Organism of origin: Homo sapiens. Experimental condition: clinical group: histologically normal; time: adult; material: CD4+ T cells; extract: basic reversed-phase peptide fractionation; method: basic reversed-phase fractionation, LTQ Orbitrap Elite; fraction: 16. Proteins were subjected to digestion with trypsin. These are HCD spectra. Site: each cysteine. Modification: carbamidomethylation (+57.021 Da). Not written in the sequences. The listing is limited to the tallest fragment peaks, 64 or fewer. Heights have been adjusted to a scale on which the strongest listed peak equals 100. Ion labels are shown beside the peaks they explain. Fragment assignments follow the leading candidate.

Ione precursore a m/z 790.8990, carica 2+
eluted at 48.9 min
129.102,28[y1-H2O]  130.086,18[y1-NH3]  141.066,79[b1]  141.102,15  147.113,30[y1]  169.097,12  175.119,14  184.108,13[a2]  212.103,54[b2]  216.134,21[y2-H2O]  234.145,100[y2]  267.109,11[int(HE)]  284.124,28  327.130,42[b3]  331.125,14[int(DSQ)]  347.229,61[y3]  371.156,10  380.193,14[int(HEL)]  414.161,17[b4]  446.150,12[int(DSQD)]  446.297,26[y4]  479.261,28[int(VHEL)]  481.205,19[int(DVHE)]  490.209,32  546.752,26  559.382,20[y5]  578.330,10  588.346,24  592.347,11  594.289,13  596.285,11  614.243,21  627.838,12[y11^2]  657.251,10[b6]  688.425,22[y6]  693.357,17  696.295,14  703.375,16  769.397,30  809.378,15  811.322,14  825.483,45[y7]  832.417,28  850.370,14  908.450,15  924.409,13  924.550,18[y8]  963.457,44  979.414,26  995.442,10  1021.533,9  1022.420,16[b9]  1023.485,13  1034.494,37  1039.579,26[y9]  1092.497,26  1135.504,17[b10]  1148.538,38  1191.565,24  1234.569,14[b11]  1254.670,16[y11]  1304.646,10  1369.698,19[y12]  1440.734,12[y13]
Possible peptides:
- [Carbamyl]-PADSQDVHELVLSK 99%
Modified residues: carbamylation on the N-terminus
Chemical formula: C67H109N19O25
Calculated mass: 1579.7842 Da
Precursor error: -0.5 ppm
Matched intensity: 57%
Cleavages seen: 13 of 13
Protein's organism: Homo sapiens
Precursor neutral mass: 1579.783 Da
Order not shown by the fragments: none